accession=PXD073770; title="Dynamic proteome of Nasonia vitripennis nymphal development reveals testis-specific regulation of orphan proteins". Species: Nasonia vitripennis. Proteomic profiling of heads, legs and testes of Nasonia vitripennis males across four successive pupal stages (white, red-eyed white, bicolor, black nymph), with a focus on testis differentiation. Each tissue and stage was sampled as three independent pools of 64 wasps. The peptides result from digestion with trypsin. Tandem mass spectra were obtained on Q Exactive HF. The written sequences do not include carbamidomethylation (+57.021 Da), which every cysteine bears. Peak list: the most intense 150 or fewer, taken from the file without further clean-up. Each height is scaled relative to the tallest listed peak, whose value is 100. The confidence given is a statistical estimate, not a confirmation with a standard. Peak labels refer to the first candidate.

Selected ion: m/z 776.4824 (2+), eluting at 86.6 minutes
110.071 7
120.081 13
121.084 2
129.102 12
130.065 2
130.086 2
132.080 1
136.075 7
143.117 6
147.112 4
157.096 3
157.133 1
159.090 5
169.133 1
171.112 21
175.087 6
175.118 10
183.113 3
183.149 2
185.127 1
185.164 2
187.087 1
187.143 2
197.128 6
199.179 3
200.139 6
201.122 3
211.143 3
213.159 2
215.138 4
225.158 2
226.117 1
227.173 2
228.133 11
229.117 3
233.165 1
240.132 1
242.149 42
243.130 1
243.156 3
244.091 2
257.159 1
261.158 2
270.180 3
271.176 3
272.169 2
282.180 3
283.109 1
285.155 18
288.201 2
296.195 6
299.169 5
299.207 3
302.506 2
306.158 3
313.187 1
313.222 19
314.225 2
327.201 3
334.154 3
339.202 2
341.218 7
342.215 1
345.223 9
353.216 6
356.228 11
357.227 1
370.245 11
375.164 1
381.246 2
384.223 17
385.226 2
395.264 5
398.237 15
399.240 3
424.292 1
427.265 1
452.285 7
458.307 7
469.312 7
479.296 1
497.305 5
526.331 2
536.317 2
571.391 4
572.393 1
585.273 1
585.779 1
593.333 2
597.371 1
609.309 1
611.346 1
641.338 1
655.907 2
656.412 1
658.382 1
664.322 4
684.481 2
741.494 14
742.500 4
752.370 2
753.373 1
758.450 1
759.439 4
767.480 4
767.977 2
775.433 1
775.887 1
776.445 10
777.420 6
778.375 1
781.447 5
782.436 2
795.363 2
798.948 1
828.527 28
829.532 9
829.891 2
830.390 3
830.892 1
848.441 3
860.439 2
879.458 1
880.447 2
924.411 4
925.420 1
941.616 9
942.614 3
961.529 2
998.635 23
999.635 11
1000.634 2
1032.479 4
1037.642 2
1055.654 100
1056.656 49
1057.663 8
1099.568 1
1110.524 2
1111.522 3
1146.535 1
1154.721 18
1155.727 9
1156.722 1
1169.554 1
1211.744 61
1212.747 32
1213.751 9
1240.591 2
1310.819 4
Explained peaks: int(VG-CO) at 129.10; a2 at 143.12; int(VG) at 157.10; b2 at 171.11; y1 at 175.12; int(LS-H2O) at 183.11; int(LI-CO) at 199.18; int(LS) at 201.12; int(LI) at 227.17; int(GAV) at 228.13; b3 at 242.15; y2-NH3 at 271.18; int(GAVG) at 285.16; y2 at 288.20; int(VGVG) at 313.19; a4 at 313.22; a4 M+1 at 314.23; int(AVGV) at 327.20; b4 at 341.22; y3 at 345.22; a5 at 370.25; b5 at 398.24; b5 M+1 at 399.24; y4 at 458.31; a6 at 469.31; b6-H2O at 479.30; b6 at 497.31; b7-H2O at 536.32; y5 at 571.39; y5 M+1 at 572.39; b8-H2O at 593.33; y13-H2O(2+) at 597.37; b8 at 611.35; y14(2+) at 655.91; y14(2+) M+1 at 656.41; y7 at 741.49; y7 M+1 at 742.50; precursor-H2O(2+) at 767.48; precursor-H2O(2+) M+1 at 767.98; y8 at 828.53; y8 M+1 at 829.53; y9 at 941.62; y9 M+1 at 942.61; y10 at 998.64; y10 M+1 at 999.64; y10 M+2 at 1000.63; y11-H2O at 1037.64; y11 at 1055.65; y11 M+1 at 1056.66; y11 M+2 at 1057.66; y12 at 1154.72; y12 M+1 at 1155.73; y12 M+2 at 1156.72; y13 at 1211.74; y13 M+1 at 1212.75; y13 M+2 at 1213.75; y14 at 1310.82
Matches:
- IGAVGVGGLSGLILGLR, 99%
Mods: none | Formula: C70H126N20O19 | Calculated mass: 1550.9508 Da | Matched intensity: 71%